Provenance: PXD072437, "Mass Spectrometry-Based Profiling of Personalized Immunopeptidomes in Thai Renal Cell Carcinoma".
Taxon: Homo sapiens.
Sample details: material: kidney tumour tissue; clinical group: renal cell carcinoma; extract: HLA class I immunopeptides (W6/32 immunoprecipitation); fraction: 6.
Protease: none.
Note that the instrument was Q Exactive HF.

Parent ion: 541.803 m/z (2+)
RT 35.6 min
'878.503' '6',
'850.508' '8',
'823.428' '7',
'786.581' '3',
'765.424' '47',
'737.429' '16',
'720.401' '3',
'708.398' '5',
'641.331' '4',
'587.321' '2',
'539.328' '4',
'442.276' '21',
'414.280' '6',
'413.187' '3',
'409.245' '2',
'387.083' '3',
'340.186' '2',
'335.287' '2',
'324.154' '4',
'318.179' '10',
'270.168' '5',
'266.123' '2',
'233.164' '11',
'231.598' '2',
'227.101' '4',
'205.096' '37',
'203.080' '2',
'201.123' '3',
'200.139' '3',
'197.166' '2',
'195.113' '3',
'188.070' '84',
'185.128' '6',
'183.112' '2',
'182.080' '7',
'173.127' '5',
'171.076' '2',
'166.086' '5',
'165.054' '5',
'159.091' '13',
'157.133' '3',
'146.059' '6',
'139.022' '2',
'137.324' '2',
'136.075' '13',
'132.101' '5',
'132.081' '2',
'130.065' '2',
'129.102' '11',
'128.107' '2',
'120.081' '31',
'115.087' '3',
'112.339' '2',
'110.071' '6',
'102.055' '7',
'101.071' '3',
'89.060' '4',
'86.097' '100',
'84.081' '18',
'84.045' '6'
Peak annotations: 86.097 immonium L/I, 765.424 b7, 205.096 y1, 442.276 b4, 737.429 a7, 159.091 immonium W, 318.179 y2, 850.508 a8, 102.055 immonium E, 84.045 immonium E-H2O, 414.280 a4, 878.503 b8, 185.128 internal LA, 270.168 b5++, 641.331 y5, 227.101 internal PE, 324.154 internal PPE, 539.328 b5, 157.133 internal LA-CO, 195.113 internal PP, 340.186 internal PEL
Best hit: RTLAPPELW
Certainty: 95%
Modifications: none
Theoretical neutral mass: 1081.5920 Da
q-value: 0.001
Neutral mass: 1081.591 Da
Order taken from the database: R1-A4, P6-E7